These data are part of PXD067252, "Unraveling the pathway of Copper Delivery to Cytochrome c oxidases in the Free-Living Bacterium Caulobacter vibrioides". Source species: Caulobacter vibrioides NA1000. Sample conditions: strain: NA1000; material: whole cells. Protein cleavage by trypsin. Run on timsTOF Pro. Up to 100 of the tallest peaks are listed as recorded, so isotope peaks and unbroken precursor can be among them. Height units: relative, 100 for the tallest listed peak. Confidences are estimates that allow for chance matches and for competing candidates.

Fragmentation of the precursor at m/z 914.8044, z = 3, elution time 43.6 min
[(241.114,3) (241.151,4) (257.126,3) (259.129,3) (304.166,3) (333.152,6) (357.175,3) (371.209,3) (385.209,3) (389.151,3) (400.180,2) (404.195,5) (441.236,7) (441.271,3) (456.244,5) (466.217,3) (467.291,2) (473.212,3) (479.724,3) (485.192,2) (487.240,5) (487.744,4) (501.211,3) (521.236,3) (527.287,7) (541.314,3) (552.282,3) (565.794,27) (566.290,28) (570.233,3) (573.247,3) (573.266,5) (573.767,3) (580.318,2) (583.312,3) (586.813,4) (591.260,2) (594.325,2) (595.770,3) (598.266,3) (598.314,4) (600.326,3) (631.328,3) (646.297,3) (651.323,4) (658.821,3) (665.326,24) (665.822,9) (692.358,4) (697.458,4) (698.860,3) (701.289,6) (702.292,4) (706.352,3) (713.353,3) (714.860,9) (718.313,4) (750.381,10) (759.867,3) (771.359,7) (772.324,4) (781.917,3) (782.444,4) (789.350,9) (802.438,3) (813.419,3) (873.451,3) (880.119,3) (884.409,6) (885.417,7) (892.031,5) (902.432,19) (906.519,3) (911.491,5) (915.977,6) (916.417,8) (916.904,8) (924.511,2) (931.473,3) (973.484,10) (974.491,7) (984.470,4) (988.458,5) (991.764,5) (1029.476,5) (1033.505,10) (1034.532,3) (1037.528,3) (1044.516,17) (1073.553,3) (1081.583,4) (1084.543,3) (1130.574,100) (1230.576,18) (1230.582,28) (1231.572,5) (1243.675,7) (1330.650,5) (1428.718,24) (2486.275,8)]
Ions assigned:
y10+ 1130.574
y10++ isotope 566.290
y10++ 565.794
b15+ 1428.718
b9+ 902.432
b13+ 1230.576
b11+ 1044.516
b10+ 973.484
y9+ 1033.505
b8+ 789.350
y11+ 1243.675
b10+ isotope 974.491
b8-H2O+ 771.359
b9-NH3+ 885.417
b7-NH3+ 701.289
b9-H2O+ 884.409
b3+ 333.152
b13+ isotope 1231.572
b4+ 404.195
b7-NH3+ isotope 702.292
b7+ 718.313
b8-NH3+ 772.324
internal-NAA 257.126
y2-NH3+ 259.129
internal-AGEV 357.175
internal-AEAI 385.209
y13-NH3++ 698.860
b5-NH3+ 501.211
Proposed peptides:
  FNAANAEAIAAGEVVALPPSSPEFIEK (0.90)
PTMs: none
Monoisotopic mass: 2741.3912 Da
Mass error: +0.1 ppm
Share of listed intensity explained: 52%
Source protein: 3-oxoacyl-(Acyl-carrier-protein) synthase III (CCNA_01509, A0A0H3C9K7)
Measured neutral mass: 2741.391 Da